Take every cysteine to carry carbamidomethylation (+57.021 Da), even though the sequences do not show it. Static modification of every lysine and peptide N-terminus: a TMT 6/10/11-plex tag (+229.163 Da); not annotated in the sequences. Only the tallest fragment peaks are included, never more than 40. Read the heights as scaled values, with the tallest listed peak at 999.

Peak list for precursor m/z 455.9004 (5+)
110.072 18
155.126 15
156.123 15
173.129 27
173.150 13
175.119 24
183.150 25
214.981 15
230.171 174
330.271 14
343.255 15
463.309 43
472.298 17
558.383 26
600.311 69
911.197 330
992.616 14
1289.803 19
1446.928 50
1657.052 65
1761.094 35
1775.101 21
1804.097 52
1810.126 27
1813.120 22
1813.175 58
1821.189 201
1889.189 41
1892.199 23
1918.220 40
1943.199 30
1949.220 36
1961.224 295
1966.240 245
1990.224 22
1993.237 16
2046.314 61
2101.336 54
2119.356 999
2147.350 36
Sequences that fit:
1. LEKPKGKDSK - 90%
Modifications: only the fixed ones | Elemental formula: C89[13C]20H188N19[15N]5O26 | Theoretical neutral mass: 2274.4649 Da | Mass error: +0.3 ppm | Source protein: Nucleolin (NCL, P19338) | Protein positions: 378-387 | Precursor neutral mass: 2274.466 Da | Order not fixed by the main ion series: P4-K5, G6-D8, S9-K10
Labelled peaks:
  230.171 tag ion
  343.255 b1
  463.309 y2
  472.298 b2
  992.616 y5
  1446.928 y7
  1813.175 b8

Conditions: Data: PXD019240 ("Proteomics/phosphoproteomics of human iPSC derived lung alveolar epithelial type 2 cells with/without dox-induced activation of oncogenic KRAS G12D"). Sample from Homo sapiens. Sample details: strain: iPSC line with NKX2-1 GFP and SFTPC tdTomato reporters; material: iPSC-derived alveolar epithelial type 2 cells; genotype: doxycycline-inducible KRAS G12D in AAVS1; extract: whole proteome; tmt mix: doxycycline vs vehicle. Cleaved with trypsin. Acquired on Q Exactive HF-X. Fragment peaks have been charge-reduced to 1+ wherever their charge could be determined.